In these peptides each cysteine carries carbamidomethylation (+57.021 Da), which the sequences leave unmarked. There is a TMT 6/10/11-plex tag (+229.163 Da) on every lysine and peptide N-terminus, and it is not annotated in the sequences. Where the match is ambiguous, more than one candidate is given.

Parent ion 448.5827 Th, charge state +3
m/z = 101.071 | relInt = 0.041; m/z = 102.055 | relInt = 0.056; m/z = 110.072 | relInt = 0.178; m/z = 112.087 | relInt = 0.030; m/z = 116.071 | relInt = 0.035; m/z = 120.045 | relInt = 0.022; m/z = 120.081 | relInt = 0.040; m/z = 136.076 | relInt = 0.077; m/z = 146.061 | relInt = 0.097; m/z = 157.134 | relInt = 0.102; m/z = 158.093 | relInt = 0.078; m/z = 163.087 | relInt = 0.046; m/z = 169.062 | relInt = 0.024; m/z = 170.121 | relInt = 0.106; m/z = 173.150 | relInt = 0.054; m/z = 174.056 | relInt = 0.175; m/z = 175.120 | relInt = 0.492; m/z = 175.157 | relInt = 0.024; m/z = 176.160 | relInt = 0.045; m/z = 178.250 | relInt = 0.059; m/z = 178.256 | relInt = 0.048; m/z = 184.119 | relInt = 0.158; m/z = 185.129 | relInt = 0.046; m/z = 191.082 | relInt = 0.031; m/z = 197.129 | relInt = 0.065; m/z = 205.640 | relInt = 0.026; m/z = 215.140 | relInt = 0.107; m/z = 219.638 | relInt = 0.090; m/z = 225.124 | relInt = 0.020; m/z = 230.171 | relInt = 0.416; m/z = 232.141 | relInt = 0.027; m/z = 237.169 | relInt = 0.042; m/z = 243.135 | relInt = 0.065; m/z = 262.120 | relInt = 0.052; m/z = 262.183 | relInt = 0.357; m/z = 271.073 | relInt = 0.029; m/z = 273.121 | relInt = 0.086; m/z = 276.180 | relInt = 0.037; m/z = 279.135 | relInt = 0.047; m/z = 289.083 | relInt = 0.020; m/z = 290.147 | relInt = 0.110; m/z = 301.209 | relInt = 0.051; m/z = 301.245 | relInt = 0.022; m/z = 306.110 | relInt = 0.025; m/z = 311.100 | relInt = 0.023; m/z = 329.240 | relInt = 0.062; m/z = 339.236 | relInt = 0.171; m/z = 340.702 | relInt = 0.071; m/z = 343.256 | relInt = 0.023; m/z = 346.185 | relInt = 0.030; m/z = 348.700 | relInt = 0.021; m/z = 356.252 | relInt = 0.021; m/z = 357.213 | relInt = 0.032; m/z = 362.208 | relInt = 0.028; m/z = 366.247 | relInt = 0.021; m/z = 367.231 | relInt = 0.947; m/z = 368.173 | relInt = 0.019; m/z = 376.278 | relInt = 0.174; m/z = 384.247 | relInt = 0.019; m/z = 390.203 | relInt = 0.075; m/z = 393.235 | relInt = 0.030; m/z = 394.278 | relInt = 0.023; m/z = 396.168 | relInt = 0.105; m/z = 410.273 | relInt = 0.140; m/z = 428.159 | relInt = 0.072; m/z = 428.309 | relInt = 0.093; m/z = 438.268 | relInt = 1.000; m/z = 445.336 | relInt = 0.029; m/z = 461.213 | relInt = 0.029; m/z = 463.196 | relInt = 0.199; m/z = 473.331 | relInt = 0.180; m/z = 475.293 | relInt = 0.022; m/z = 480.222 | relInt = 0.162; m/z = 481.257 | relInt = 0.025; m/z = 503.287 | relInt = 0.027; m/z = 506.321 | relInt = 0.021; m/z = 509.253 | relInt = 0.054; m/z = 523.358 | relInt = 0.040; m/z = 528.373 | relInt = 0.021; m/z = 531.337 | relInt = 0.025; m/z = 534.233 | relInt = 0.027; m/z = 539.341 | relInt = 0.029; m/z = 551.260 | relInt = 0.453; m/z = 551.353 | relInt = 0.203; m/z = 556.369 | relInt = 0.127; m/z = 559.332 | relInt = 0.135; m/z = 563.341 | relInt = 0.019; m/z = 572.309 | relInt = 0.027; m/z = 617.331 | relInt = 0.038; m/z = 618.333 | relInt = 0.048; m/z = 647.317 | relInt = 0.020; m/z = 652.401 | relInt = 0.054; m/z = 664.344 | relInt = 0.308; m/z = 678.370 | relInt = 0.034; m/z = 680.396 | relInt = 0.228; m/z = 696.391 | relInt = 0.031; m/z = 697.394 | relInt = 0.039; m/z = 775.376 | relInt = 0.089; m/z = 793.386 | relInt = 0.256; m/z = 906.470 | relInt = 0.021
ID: HAIELAW(kyn)DR - fairly high
Modified residues: oxidation to kynurenine on W7
Calculated monoisotopic mass: 1342.7196 Da
Mass error: +4.9 ppm
Explained intensity: 66%
Bond coverage: 8 of 8
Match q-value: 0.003
From protein: Stage 0 sporulation protein A homolog (Dhaf_3481, B8FQ38)
Organism: Desulfitobacterium hafniense
Ion assignments: 102.055 -> immonium E, 110.072 -> immonium H, 112.087 -> immonium R-NH3, 157.134 -> AI-CO internal, 158.093 -> y1-NH3, 175.120 -> y1, 184.119 -> b1 2+, 185.129 -> AI internal, 215.140 -> IE-CO internal, 219.638 -> b2 2+, 225.124 -> IE-H2O internal, 230.171 -> tag ion, 243.135 -> IE internal, 262.120 -> AW(kyn) internal, 273.121 -> y2-NH3, 276.180 -> b3 2+, 290.147 -> y2, 306.110 -> W(kyn)D internal, 339.236 -> a1, 340.702 -> b4 2+, 367.231 -> b1, 410.273 -> a2, 438.268 -> b2, 463.196 -> y3-NH3, 480.222 -> y3, 523.358 -> a3, 534.233 -> y4-NH3, 551.260 -> y4, 551.353 -> b3, 647.317 -> y5-NH3, 652.401 -> a4, 664.344 -> y5, 680.396 -> b4, 775.376 -> y6-H2O, 793.386 -> y6, 906.470 -> y7

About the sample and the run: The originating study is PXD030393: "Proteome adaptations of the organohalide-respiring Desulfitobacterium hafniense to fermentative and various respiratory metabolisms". The sample analysed here came from Desulfitobacterium hafniense DCB-2. Experimental condition: strain: DCB-2; material: cells; extract: OFF-Gel peptide fraction; fraction: 04. The proteins were cleaved with trypsin. The fragmentation method was HCD, and the measurements were made on Orbitrap Fusion Lumos.